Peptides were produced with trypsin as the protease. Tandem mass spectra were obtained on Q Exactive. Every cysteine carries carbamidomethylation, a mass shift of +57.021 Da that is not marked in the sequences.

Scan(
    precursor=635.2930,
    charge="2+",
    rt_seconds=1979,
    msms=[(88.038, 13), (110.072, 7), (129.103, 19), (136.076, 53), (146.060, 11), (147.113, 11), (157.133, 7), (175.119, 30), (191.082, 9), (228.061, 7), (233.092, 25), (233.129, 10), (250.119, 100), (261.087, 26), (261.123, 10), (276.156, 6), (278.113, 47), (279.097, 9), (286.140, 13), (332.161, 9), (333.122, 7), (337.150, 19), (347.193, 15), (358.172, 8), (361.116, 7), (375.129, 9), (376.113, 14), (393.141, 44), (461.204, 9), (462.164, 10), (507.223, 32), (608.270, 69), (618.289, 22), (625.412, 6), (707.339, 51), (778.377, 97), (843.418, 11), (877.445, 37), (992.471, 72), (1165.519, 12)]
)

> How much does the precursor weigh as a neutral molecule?
The value is 1268.571 Da, the product of (m/z − 1.00728) and 2.

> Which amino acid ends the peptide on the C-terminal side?
Lysine, symbol K.

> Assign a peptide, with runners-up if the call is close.
* NYDVAVTCAEK | 99%

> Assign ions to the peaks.
88.038 [imm. D]; 129.103 [y1-H2O]; 136.076 [imm. Y]; 147.113 [y1]; 250.119 [a2]; 261.087 [b2-NH3]; 276.156 [y2]; 278.113 [b2]; 279.097 [int YD]; 286.140 [int DVA]; 333.122 [int TCA]; 347.193 [y3]; 361.116 [int CAE]; 375.129 [b3-H2O]; 376.113 [b3-NH3]; 393.141 [b3]; 462.164 [int TCAE]; 507.223 [y4]; 608.270 [y5]; 707.339 [y6]; 778.377 [y7]; 877.445 [y8]; 992.471 [y9]

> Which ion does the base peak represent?
m/z 250.119 is labelled a2, which refers to the first 2 residues (NY), charge 1+, minus CO.

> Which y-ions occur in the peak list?
y1, y2, y3, y4, y5, y6, y7, y8 and y9.

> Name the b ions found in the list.
b2 and b3.